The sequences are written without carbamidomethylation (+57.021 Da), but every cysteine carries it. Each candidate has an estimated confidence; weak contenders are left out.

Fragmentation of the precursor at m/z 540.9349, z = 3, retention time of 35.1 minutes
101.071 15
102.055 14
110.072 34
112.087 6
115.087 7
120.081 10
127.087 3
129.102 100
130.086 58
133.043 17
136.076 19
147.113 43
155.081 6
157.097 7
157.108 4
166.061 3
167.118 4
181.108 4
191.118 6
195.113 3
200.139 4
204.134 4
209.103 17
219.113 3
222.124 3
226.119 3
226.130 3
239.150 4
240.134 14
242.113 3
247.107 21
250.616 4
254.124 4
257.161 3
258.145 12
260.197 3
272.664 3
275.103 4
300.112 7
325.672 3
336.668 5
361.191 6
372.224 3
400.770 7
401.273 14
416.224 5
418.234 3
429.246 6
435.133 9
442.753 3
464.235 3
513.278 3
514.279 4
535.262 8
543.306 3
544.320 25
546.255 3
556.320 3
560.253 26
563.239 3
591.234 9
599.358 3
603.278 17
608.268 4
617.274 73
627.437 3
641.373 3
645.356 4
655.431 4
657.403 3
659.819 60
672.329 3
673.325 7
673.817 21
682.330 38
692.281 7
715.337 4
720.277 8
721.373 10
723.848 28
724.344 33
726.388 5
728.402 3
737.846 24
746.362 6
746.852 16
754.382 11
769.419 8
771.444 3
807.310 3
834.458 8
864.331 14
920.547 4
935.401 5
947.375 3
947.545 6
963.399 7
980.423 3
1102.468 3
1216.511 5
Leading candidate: (pyro)-QYCRESGVRNLQK (99%)
Modifications: cyclisation to pyroglutamate on the N-terminus; Monoisotopic mass: 1619.7838 Da; Share of listed intensity explained: 50%; Protein: Lon protease homolog, mitochondrial (Lonp1, Q8CGK3); Residues: 691-703; Protein's organism: Mus musculus; Precursor neutral mass: 1619.783 Da
Annotated peaks:
- 101.071: imm. Q
- 102.055: imm. E
- 112.087: imm. R-NH3
- 129.102: y1-H2O
- 130.086: y1-NH3
- 133.043: imm. C(cam)
- 136.076: imm. Y
- 147.113: y1
- 247.107: a2
- 257.161: y2-H2O
- 258.145: y2-NH3
- 275.103: b2
- 435.133: b3
- 442.753: y8-NH3 2+
- 535.262: parent-NH3 3+
- 560.253: b9 2+
- 563.239: a4
- 591.234: b4
- 608.268: b10-H2O 2+
- 617.274: b10 2+
- 641.373: y5-NH3
- 673.817: b11 2+
- 692.281: a5
- 720.277: b5
- 737.846: b12 2+
- 807.310: b6
- 864.331: b7
- 935.401: a8
- 963.399: b8
- 1102.468: b9-NH3
- 1216.511: b10-NH3

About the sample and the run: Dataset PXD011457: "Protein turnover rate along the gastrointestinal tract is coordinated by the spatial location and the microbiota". Source species: Mus musculus. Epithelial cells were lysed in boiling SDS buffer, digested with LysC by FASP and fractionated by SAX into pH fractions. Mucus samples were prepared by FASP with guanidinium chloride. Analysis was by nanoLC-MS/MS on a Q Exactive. Fragmentation was done with HCD.